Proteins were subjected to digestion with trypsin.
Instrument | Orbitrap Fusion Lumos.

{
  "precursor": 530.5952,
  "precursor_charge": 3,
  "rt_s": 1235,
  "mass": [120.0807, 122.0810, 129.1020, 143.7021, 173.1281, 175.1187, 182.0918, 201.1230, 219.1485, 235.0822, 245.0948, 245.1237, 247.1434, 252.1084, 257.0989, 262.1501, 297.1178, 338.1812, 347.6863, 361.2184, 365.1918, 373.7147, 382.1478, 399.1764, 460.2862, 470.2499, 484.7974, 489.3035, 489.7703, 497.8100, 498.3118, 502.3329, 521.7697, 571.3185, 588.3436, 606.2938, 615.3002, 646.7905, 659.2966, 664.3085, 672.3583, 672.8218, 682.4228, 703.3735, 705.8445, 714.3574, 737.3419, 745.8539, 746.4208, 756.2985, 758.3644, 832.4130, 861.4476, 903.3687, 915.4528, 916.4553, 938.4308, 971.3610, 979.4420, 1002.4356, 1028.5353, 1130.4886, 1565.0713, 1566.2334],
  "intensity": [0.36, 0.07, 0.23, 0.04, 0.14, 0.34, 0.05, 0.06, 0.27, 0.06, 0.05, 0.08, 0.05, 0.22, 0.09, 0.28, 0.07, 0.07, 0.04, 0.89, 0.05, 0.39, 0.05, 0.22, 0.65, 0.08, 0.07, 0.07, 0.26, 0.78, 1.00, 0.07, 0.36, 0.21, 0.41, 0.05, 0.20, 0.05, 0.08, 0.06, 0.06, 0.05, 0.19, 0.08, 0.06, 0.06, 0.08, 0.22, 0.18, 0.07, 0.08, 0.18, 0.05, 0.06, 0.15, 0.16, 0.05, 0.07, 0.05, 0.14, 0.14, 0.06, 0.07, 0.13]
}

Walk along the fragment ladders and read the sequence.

Precursor neutral mass is 1588.764 Da (m/z 530.5952, charge state 3+).

y ladder (C-terminus first), start = water + proton (19.018):
y1 175.1187: +156.1009 = R
y2 262.1501: +87.0314 = S
y3 361.2184: +99.0683 = V
y4 460.2862: +99.0678 = V
y5 588.3436: +128.0574 = Q
y6 703.3735: +115.0299 = D
y7 832.4130: +129.0395 = E
y8 979.4420: +147.0290 = M(+15.99)
Interval from the last y ion to the full peptide (MH+): 610.33 = a gap, not read here

The b ladder begins at 1.007 (a proton) and is read from the N-terminus:
b2 247.1434: +246.1361 = maybe F + V; order not shown
b? 758.3644: +511.2210 = a gap, not read here
b? 1002.4356: +244.0712 = maybe D + E, or M(+15.99) + P; order not shown
b? 1130.4886: +128.0530 = Q

b 247.1434 plus y 979.4420 differs from the neutral mass plus two protons by 364.19 = a gap, not read here

What the steps support is <246.1361><364.19>M(ox)EDQVVSR; they leave the rest open.

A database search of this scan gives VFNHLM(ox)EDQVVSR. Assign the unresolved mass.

246.1361 = VF (calculated 246.137)
364.19 = NHL (calculated 364.186)
Its calculated mass is 1588.767 Da, and the precursor gives 1588.764.

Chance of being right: 99%
Annotation: {"F immonium": 120.0807, "y1": 175.1187, "a2": 219.1485, "y2-NH3": 245.1237, "b2": 247.1434, "int(NH)": 252.1084, "y2": 262.1501, "y3": 361.2184, "int(NHL)": 365.1918, "int(FNH)": 399.1764, "y4": 460.2862, "y5-NH3": 571.3185, "y5": 588.3436, "y10-H2O 2+": 606.2938, "y10 2+": 615.3002, "y6": 703.3735, "y12-NH3 2+": 737.3419, "y12 2+": 745.8539, "b6": 758.3644, "y7": 832.4130, "y8-CH4SO": 915.4528, "y8-CH4SO 13C": 916.4553, "b8-CH4SO": 938.4308, "y8": 979.4420, "b8": 1002.4356, "y9-CH4SO": 1028.5353, "b9": 1130.4886}